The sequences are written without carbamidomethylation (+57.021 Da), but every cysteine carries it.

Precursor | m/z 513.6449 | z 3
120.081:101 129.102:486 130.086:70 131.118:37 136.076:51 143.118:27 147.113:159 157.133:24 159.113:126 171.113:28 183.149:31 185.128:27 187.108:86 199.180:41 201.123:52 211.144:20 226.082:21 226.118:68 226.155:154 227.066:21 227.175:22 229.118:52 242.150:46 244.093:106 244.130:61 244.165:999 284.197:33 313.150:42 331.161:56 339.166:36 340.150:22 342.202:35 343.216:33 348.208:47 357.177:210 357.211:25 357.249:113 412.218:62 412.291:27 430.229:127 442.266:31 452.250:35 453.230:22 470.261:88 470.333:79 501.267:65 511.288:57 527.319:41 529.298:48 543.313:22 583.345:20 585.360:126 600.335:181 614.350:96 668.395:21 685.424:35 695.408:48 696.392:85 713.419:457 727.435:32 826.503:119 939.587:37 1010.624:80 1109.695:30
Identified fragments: y1 +K at 147.11, y2 +P at 244.17, y3 +L at 357.25, y4 +L at 470.33, y5 +N(deam) at 585.36, y8 +LLQ at 939.59, y9 +A at 1010.62, y10 +V at 1109.70, b2 +VS at 187.11, b4 +DK at 430.23, b5 +V at 529.30, b6 +A at 600.34, b7 +L at 713.42, b7 2+ at 357.21, b8 +L at 826.50, y1-H2O at 129.10, y1-NH3 at 130.09, y2-H2O at 226.16, y12-NH3 2+ at 668.40, b4-H2O at 412.22, b5-H2O at 511.29, b7-H2O at 695.41, b7-NH3 at 696.39, b7-H2O 2+ at 348.21, a2 at 159.11, a7 at 685.42, int. VA-CO at 143.12, int. AL-CO at 157.13, int. VA at 171.11, int. LP-CO at 183.15, int. AL at 185.13, int. LL-CO at 199.18, int. N(deam)L-CO at 201.12, int. LP at 211.14, int. LL at 227.18, int. N(deam)L at 229.12, int. LQ at 242.15, int. QN(deam) at 244.09, int. DK at 244.13, int. VAL at 284.20, int. SDK-H2O at 313.15, int. SDK at 331.16, int. N(deam)LL at 342.20, int. LQN(deam) at 357.18, int. KVAL at 412.29, int. LLQN(deam) at 470.26
Sequence: VSDKVALLQN(deam)LLPK
Estimated confidence: confident
Runners-up: nothing close
Monoisotopic mass: 1537.9079 Da
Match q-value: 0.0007
Source protein: Phosphoglycerate kinase (pgk, B5Y8I0)
Species: Coprothermobacter proteolyticus
Neutral mass: 1537.913 Da

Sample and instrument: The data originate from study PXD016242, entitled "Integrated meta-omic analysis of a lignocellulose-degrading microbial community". Experimental condition: organism: SEM1b microbial consortium (Ruminiclostridium thermocellum, Coprothermobacter proteolyticus, Methanothermobacter thermautotrophicus and others); material: cells from culture; medium: spruce cellulose medium; time: 23 h. Digestion was done with trypsin. MS instrument: Q Exactive | fragmentation: HCD.